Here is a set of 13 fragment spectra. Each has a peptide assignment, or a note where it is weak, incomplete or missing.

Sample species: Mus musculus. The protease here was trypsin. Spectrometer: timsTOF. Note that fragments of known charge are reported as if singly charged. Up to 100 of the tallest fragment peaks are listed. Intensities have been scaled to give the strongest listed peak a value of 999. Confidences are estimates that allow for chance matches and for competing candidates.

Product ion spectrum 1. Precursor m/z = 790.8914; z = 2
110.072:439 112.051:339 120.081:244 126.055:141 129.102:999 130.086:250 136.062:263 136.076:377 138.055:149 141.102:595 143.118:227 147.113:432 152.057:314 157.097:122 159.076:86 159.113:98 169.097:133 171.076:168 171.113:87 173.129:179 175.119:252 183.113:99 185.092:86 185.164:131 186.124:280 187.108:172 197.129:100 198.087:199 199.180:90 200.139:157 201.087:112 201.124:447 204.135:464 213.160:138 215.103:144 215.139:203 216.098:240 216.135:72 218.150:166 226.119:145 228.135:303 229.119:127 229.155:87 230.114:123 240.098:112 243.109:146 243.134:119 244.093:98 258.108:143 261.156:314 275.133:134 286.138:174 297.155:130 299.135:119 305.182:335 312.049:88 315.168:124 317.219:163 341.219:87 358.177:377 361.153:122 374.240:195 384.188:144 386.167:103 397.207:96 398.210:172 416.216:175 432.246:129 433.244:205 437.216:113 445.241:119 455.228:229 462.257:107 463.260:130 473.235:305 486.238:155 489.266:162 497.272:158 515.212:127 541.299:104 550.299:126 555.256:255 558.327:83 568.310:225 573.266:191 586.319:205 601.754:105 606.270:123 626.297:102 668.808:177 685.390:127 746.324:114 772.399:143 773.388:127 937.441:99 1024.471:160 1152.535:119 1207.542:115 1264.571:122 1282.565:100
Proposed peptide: (+57.02)-KLENC(+57.02)NYAVDLGK (prob. 0.20) / K(+57.02)LENC(+57.02)NYAVDLGK (prob. 0.10) / another sequence or form (prob. 0.70)
These differ only in where the modification sits.
Interpreted peaks for the leading candidate:
147.113  y1
204.135  y2
317.219  y3
432.246  y4
1282.565  y11
186.124  b1
1264.571  b10
129.102  y1-H2O
130.086  y1-NH3
187.108  y2-NH3
136.076  imm. Y

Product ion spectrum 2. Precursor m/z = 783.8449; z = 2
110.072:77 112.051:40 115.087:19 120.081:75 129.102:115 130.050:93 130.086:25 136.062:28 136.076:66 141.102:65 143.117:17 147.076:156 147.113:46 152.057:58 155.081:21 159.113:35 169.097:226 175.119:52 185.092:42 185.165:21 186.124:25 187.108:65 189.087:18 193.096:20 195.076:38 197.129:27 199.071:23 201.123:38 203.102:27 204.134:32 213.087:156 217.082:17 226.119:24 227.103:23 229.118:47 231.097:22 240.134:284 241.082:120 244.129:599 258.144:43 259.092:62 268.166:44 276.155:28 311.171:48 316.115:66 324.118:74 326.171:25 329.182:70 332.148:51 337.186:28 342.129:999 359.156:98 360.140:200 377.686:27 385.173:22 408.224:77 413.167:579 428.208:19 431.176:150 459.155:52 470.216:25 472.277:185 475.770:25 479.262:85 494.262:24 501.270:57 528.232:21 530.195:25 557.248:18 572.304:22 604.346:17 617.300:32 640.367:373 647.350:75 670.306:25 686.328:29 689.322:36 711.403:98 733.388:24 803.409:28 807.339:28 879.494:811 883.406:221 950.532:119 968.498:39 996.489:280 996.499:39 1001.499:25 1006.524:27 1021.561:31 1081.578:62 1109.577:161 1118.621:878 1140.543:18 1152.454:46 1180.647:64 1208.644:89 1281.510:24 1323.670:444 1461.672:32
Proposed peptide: VSVESEESYSHWQ (prob. 0.45) / another sequence or form (prob. 0.55)
Interpreted peaks:
147.076  y1
470.216  y3
557.248  y4
807.339  y6
1152.454  y9
1281.510  y10
187.108  b2
130.050  y1-NH3
169.097  b2-H2O
268.166  b3-H2O
159.113  a2
110.072  imm. H
136.076  imm. Y

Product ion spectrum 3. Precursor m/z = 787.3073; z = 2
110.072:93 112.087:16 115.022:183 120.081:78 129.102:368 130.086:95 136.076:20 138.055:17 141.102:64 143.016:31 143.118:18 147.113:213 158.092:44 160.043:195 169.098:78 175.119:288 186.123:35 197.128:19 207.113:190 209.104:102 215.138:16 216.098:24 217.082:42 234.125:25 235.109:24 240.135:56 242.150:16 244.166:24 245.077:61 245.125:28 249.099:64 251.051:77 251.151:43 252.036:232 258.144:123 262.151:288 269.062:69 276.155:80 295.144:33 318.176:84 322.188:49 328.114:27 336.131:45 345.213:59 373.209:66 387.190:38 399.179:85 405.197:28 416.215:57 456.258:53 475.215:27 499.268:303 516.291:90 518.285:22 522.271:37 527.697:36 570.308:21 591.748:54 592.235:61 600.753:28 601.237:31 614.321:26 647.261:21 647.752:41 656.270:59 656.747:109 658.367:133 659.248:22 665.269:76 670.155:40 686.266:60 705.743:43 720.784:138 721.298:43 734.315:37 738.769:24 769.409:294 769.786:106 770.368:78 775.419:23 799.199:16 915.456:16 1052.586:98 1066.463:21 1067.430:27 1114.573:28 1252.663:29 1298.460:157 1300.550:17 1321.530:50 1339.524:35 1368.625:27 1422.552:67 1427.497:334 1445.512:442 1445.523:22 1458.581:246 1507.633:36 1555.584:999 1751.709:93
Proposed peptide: DEEEEEEKLEEK plus a calcium ion in place of two protons (+37.947 Da), site not determined (prob. 0.90)
Protein: Calnexin (Canx, P35564)
Interpreted peaks:
147.113  y1
276.155  y2
405.197  y3
518.285  y4
775.419  y6
600.753  y9^2
665.269  y10^2
1458.581  y11
245.077  b2
799.199  b6
1298.460  b10
1427.497  b11
129.102  y1-H2O
130.086  y1-NH3
258.144  y2-H2O
387.190  y3-H2O
591.748  y9-H2O^2
592.235  y9-NH3^2
656.270  y10-H2O^2
720.784  y11-H2O^2
705.743  b11-NH3^2
217.082  a2

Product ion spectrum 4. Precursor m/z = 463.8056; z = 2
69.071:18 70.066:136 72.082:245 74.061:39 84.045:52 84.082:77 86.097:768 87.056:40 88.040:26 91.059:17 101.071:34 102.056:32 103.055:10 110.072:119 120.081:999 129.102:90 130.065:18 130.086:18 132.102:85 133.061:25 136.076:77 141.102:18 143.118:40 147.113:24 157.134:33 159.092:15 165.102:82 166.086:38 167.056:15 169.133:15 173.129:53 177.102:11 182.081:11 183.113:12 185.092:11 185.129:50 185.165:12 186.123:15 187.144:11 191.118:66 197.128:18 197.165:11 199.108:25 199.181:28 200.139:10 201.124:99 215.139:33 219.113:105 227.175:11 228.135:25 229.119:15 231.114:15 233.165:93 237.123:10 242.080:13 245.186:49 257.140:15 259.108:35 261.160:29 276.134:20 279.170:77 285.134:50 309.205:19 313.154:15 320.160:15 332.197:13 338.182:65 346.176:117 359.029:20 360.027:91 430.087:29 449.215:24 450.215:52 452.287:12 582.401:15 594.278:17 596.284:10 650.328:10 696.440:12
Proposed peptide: KLININVL (prob. 0.30) / another sequence or form (prob. 0.70)
Interpreted peaks:
132.102  y1
582.401  b5
696.440  b6
452.287  b4-NH3
72.082  imm. V
84.082  imm. K-NH3
86.097  imm. L/I
87.056  imm. N

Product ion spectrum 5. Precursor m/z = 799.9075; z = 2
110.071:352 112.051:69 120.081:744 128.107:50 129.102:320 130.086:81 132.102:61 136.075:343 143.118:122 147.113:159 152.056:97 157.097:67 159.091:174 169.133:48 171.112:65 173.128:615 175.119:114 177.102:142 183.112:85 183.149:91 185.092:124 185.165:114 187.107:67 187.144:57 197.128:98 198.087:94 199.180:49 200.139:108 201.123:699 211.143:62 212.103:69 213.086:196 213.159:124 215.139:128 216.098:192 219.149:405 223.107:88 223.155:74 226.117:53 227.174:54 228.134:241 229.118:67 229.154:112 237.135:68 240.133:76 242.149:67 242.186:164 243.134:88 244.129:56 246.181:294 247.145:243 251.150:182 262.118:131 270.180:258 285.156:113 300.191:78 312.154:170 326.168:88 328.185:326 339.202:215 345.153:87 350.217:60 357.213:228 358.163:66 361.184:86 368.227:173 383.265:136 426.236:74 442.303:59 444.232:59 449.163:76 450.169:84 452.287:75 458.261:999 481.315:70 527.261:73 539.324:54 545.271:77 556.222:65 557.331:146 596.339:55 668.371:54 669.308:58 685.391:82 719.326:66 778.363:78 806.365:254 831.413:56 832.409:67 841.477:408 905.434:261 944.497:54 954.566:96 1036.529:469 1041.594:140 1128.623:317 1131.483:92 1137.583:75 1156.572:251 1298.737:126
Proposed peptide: VFNTTPDDLDLHVI (prob. 0.95)
PTMs: none | Elemental formula: C72H111N17O24 | Backbone bonds with an ion: 8 of 13 | Protein: RNA-splicing ligase RtcB homolog (Rtcb, Q99LF4)
Interpreted peaks:
132.102  y1
368.227  y3
481.315  y4
596.339  y5
1036.529  y9
1137.583  y10
247.145  b2
361.184  b3
213.159  y2-H2O
350.217  y3-H2O
444.232  b4-H2O
545.271  b5-H2O
219.149  a2
110.071  imm. H
120.081  imm. F

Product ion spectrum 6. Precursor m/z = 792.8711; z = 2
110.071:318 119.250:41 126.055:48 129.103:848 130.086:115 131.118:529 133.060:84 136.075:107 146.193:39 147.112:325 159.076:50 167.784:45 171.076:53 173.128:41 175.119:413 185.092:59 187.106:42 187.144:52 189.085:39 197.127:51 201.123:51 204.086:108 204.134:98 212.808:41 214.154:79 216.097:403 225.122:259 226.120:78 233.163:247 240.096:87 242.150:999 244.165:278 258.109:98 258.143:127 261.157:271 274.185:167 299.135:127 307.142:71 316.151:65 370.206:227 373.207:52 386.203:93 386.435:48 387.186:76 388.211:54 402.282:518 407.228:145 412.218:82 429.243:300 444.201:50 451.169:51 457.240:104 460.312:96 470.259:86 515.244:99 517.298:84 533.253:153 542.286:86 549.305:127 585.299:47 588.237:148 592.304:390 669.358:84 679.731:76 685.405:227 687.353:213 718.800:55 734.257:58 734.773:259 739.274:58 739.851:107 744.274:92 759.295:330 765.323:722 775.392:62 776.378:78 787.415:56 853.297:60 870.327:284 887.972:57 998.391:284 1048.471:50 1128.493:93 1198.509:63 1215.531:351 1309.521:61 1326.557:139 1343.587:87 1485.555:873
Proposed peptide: LQQSLQQGNHSSGSN (prob. 0.99)
PTMs: none | Elemental formula: C62H101N23O26 | Backbone bonds with an ion: 7 of 14 | Protein: Myb-binding protein 1A (Mybbp1a, Q7TPV4)
Interpreted peaks:
133.060  y1
451.169  y5
588.237  y6
759.295  y8
1128.493  y11
1215.531  y12
1343.587  y13
242.150  b2
370.206  b3
457.240  b4
870.327  y9-NH3
998.391  y10-NH3
1198.509  y12-NH3
1326.557  y13-NH3
225.122  b2-NH3
214.154  a2
429.243  a4
110.071  imm. H

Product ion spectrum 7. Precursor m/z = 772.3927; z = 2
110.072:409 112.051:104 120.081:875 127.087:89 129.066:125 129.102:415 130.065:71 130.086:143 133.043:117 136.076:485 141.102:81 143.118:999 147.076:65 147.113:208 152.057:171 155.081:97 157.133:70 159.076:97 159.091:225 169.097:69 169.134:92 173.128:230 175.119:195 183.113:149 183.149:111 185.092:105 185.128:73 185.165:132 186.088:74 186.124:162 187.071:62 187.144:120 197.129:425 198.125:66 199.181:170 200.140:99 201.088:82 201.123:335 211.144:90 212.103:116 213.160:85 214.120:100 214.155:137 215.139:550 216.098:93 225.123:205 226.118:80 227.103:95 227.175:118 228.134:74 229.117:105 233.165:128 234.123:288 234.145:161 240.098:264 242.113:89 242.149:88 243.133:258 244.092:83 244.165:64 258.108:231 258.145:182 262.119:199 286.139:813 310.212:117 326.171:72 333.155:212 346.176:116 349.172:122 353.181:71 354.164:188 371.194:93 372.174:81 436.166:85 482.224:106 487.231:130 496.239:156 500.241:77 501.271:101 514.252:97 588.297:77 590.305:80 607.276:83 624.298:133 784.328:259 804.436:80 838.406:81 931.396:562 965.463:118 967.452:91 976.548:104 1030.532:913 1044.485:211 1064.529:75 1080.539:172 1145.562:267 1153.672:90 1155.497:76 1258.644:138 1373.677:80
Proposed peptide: (+57.02)-LDIDPETITWQR (prob. 0.70) / LD(+57.02)IDPETITWQR (prob. 0.10) / another sequence or form (prob. 0.20)
These differ only in where the modification sits.
Interpreted peaks for the leading candidate:
175.119  y1
590.305  y4
804.436  y6
1030.532  y8
1145.562  y9
1258.644  y10
1373.677  y11
286.139  b2
514.252  b4
496.239  b4-H2O
143.118  a1
258.145  a2
326.171  int. IDP
159.091  imm. W

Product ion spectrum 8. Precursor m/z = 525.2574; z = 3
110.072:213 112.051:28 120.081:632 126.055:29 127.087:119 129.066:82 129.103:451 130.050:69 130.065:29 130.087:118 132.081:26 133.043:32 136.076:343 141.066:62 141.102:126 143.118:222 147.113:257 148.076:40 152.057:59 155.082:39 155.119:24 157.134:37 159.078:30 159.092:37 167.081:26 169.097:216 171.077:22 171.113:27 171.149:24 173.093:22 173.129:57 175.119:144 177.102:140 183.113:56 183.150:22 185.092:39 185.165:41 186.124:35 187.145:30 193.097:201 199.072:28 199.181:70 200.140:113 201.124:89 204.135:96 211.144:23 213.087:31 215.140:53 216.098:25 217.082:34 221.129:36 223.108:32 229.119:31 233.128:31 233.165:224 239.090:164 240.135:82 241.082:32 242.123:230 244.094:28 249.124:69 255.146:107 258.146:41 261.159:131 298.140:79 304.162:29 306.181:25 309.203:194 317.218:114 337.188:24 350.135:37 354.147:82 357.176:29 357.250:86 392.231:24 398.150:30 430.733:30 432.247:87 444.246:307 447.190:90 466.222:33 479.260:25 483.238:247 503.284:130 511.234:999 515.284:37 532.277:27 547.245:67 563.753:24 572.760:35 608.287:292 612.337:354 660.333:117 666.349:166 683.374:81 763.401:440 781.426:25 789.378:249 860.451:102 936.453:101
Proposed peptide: not identified

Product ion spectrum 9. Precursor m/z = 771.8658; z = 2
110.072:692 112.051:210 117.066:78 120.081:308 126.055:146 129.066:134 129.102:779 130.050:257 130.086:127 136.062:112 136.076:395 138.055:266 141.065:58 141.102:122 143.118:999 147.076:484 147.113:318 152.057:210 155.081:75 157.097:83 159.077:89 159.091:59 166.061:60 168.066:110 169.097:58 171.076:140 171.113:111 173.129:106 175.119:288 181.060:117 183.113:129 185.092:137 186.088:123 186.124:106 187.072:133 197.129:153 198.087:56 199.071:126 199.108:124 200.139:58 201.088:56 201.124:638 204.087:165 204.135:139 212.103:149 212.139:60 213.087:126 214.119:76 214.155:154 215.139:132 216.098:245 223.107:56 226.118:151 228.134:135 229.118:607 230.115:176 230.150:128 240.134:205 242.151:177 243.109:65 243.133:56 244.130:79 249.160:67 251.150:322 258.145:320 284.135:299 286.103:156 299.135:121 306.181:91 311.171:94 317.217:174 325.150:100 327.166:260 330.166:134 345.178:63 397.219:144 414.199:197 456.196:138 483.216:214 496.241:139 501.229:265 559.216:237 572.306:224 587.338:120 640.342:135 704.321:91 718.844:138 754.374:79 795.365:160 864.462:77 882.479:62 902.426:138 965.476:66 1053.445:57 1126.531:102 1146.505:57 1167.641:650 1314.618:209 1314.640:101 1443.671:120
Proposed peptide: VETSDEEIKDLHQ (prob. 0.99)
PTMs: none | Elemental formula: C64H103N17O27 | Backbone bonds with an ion: 8 of 12 | Protein: Epoxide hydrolase 1 (Ephx1, Q9D379)
Interpreted peaks:
147.076  y1
284.135  y2
397.219  y3
640.342  y5
1126.531  y9
1314.618  y11
1443.671  y12
229.118  b2
330.166  b3
1146.505  b10
129.066  y1-H2O
130.050  y1-NH3
864.462  y7-H2O
201.124  a2
110.072  imm. H

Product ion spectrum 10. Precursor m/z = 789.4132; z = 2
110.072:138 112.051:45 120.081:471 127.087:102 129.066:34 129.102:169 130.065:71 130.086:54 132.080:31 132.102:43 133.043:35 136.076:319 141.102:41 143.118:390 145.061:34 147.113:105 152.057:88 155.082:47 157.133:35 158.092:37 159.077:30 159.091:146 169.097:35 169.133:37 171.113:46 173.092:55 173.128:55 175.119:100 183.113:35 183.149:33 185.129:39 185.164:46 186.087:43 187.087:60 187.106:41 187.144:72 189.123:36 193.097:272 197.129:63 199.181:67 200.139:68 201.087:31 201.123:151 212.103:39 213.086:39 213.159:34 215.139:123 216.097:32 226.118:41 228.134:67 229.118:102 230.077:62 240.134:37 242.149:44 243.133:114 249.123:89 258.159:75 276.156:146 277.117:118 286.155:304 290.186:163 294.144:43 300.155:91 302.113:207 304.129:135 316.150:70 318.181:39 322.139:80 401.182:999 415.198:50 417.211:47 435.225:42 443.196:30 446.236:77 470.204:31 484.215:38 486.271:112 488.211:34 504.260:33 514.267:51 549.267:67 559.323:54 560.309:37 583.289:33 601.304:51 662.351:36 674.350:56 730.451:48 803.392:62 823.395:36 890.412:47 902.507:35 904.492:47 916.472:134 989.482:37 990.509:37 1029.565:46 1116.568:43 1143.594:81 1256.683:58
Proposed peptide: (+57.02)-YTLNILEDIGGGQK (prob. 0.70) / another sequence or form (prob. 0.30)
Interpreted peaks:
147.113  y1
446.236  y5
559.323  y6
674.350  y7
803.392  y8
916.472  y9
1029.565  y10
1143.594  y11
1256.683  y12
322.139  b2
435.225  b3
549.267  b4
662.351  b5
904.492  b7
129.102  y1-H2O
130.086  y1-NH3
304.129  b2-H2O
417.211  b3-H2O
193.097  a1
294.144  a2
228.134  int. IGG
136.076  imm. Y

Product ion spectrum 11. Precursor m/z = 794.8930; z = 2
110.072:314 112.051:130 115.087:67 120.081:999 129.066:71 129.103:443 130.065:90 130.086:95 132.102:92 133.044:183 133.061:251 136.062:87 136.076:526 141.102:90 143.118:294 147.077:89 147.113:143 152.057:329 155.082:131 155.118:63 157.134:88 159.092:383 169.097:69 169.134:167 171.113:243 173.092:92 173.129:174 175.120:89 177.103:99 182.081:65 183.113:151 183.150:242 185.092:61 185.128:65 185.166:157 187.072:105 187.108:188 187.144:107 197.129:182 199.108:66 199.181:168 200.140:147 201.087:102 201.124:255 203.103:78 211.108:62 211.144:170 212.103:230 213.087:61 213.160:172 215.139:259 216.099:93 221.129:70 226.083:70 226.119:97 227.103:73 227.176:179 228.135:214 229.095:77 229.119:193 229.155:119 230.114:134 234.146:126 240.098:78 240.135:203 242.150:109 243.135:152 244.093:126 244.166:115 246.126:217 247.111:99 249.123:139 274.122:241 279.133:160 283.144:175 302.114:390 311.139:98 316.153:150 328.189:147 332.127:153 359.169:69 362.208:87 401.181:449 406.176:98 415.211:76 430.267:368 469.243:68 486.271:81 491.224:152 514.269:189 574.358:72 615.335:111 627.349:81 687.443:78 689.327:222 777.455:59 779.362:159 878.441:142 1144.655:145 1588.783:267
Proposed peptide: WDVLIQQATQC(+57.02)LN (prob. 0.60) / another sequence or form (prob. 0.40)
Interpreted peaks:
133.061  y1
406.176  y3
302.114  b2
401.181  b3
514.269  b4
627.349  b5
228.135  y2-H2O
229.119  y2-NH3
274.122  a2
486.271  a4
1588.783  prec
133.044  imm. C(cam)
159.092  imm. W

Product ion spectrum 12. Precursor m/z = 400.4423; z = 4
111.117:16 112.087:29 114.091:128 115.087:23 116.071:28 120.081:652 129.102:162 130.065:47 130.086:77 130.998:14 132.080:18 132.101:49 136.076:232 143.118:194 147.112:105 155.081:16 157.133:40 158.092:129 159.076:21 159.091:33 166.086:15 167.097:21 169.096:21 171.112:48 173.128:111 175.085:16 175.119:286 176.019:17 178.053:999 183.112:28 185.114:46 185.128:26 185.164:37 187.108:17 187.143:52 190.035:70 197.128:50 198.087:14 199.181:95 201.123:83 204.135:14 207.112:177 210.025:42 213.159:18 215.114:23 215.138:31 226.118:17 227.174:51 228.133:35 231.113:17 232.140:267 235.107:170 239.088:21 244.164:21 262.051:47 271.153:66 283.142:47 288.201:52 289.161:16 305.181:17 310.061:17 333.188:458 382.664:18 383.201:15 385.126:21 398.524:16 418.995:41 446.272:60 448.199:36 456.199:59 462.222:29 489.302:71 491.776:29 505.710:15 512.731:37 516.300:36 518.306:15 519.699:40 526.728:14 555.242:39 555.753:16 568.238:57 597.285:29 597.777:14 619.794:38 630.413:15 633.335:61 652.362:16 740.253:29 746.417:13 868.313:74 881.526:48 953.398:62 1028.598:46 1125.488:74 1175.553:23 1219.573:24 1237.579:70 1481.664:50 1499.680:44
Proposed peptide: VDFPQDQLATLTGR with a calcium ion in place of two protons (+37.947 Da) (unlocalised) (prob. 0.90)
Protein: Malate dehydrogenase, mitochondrial (Mdh2, P08249)
Interpreted peaks:
175.119  y1
232.140  y2
333.188  y3
167.097  y3^2
446.272  y4
1237.579  y11
1499.680  y13
740.253  b6
868.313  b7
158.092  y1-NH3
215.114  y2-NH3
1219.573  y11-H2O
1481.664  y13-H2O
187.108  a2
112.087  imm. R-NH3
120.081  imm. F

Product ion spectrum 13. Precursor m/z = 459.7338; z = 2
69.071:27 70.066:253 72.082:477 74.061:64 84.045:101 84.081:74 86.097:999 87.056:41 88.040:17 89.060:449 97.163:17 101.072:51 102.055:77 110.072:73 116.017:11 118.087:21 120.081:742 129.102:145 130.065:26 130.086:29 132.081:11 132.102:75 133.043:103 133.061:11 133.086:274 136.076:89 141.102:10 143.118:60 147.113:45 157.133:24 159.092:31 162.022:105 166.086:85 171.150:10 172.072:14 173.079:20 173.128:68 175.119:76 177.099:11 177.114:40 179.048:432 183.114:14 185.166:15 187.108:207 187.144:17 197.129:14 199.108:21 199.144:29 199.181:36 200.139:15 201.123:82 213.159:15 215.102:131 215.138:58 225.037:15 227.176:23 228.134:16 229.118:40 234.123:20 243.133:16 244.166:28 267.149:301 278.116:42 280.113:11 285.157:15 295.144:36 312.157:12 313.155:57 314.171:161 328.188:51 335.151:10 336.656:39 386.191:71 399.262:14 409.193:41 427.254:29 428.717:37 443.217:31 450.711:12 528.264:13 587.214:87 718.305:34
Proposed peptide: DVVVDLVC(+57.02) (prob. 0.45) / another sequence or form (prob. 0.55)
Interpreted peaks:
179.048  y1
278.116  y2
215.102  b2
314.171  b3
528.264  b5
88.040  a1
187.108  a2
328.188  int. VDL
427.254  int. VVDL
72.082  imm. V
86.097  imm. L/I
133.043  imm. C(cam)